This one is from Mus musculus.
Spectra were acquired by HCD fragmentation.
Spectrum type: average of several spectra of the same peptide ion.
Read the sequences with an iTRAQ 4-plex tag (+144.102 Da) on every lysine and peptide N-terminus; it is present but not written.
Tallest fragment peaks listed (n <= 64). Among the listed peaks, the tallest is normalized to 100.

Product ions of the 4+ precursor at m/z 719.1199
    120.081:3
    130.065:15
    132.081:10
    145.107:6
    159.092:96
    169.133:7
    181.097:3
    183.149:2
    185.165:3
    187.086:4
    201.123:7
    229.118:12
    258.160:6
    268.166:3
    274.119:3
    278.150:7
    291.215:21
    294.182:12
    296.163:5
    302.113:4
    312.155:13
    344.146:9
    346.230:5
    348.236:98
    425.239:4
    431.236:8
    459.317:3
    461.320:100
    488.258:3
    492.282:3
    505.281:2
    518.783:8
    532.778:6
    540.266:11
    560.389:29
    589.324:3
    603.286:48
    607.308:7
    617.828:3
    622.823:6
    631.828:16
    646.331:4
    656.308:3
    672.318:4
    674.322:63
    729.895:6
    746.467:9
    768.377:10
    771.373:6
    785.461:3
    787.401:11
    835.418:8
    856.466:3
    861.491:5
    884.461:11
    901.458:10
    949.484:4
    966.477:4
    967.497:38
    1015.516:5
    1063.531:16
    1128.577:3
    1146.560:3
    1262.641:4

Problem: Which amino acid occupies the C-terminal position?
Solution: Lysine, symbol K.

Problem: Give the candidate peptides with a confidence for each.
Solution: TGQGDAPLT(ph)PPTPVDLDLDWVLGK, probability 0.98

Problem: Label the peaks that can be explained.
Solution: 145.11 -> tag ion; 159.09 -> imm. W; 201.12 -> int. DL-CO; 229.12 -> int. DL; 274.12 -> int. DW-CO; 278.15 -> int. PPT-H2O; 291.22 -> y1; 296.16 -> int. PPT; 302.11 -> int. DW; 312.16 -> int. PVD; 344.15 -> int. DLD; 348.24 -> y2; 425.24 -> int. PVDL; 431.24 -> b3; 461.32 -> y3; 488.26 -> b4; 492.28 -> int. PPTPV; 540.27 -> int. PVDLD; 560.39 -> y4; 603.29 -> b5; 607.31 -> int. PPTPVD; 646.33 -> a6; 656.31 -> b6-H2O; 674.32 -> b6; 746.47 -> y5; 771.37 -> b7; 856.47 -> y14(2+); 861.49 -> y6; 884.46 -> b8; 967.50 -> b9-H3PO4; 1262.64 -> b12-H3PO4

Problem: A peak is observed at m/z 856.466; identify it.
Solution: m/z 856.466 represents y14(2+), namely the last 14 residues (PTPVDLDLDWVLGK), charge 2+.

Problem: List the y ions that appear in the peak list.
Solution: y1, y2, y3, y4, y5, y6 and y14.